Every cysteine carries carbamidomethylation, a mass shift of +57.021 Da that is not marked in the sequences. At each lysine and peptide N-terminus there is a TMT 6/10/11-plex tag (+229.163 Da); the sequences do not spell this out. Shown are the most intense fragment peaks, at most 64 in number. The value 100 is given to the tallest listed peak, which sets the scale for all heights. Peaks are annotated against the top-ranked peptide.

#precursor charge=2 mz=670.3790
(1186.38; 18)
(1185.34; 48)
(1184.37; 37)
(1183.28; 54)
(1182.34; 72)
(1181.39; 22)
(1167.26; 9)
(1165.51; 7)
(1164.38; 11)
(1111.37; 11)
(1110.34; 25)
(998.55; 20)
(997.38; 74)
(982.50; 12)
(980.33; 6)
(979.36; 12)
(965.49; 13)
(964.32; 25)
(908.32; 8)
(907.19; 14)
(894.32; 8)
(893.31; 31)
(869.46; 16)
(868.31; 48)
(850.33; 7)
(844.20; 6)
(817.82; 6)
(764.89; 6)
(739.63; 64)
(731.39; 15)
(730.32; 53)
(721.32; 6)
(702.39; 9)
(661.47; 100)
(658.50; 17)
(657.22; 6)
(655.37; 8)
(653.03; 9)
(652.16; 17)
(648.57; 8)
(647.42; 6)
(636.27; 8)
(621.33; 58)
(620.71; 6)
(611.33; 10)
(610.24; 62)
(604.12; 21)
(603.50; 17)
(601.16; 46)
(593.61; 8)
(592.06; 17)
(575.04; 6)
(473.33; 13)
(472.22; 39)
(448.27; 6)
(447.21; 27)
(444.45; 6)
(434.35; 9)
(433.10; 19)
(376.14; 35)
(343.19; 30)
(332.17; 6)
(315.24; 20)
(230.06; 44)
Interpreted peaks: 315.24 (a1), 343.19 (b1), 376.14 (y1), 447.21 (y2), 448.27 (y2 isotope), 472.22 (b2), 473.33 (b2 isotope), 601.16 (b3), 610.24 (y3), 611.33 (y3 isotope), 661.47 (parent-H2O++), 721.32 (y4-H2O), 730.32 (b4), 731.39 (b4 isotope), 850.33 (y5-H2O), 868.31 (y5), 869.46 (y5 isotope), 893.31 (b5), 894.32 (b5 isotope), 964.32 (b6), 965.49 (b6 isotope), 979.36 (y6-H2O), 997.38 (y6), 998.55 (y6 isotope)
Match: IEEEYAK
Confidence: 98%
Formula: C55[13C]8H100N10[15N]2O19 | Bond coverage: 6 of 6 | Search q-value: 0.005 | Protein match: Growth arrest-specific protein 7 (Gas7, Q60780) | Organism: Mus musculus

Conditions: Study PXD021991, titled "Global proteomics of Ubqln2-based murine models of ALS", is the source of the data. The study covers Homo sapiens and Mus musculus. Sample conditions: material: hippocampus; tmt channels: Ubqln2 knockout and wild type littermates mixed; method: TMT10-plex SPS-MS3, Orbitrap Fusion; fraction: 9. The proteins were cleaved with trypsin. Fragmentation technique: CID. MS2 resolution: low (0.5 m/z tolerance).